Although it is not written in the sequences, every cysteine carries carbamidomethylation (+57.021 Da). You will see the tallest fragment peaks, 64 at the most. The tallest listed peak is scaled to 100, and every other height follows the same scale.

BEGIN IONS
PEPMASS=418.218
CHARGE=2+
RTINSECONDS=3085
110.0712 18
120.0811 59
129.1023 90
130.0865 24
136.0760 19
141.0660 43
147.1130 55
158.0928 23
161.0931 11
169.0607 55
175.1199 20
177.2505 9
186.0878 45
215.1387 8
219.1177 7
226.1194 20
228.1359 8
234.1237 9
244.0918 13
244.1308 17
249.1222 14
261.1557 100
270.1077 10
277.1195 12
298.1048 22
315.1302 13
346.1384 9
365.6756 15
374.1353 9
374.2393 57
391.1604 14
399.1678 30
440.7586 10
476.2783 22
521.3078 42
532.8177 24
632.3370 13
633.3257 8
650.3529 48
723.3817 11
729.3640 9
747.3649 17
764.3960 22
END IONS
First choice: ANEFLNK
Match confidence: 99%
Also possible: n/a
Molecular formula: C37H58N10O12
Theoretical neutral mass: 834.4236 Da
Intensity explained: 71%
Cleavages seen: 6 of 6
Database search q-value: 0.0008
Source protein: Mitochondrial GTP/GDP carrier protein 1 (GGC1, P38988)
Taxon: Saccharomyces cerevisiae
Neutral mass: 834.421 Da
Specificity: one end was not made by the enzyme
Stretches of unproven order: none
Ions assigned:
147.1130 → y1
261.1557 → y2
374.2393 → y3
521.3078 → y4
650.3529 → y5
764.3960 → y6
186.0878 → b2
315.1302 → b3
129.1023 → y1-H2O
130.0865 → y1-NH3
244.1308 → y2-NH3
632.3370 → y5-H2O
633.3257 → y5-NH3
747.3649 → y6-NH3
169.0607 → b2-NH3
298.1048 → b3-NH3
158.0928 → a2
228.1359 → int LN
244.0918 → int NE
249.1222 → int EF-CO
277.1195 → int EF
391.1604 → int NEF
120.0811 → imm. F

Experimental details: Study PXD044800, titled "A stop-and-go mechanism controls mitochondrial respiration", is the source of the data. The sample derives from Saccharomyces cerevisiae. Conditions of this sample: material: mitochondria. Enzymatic digestion was performed using trypsin. The spectra were recorded on Orbitrap Exploris 480.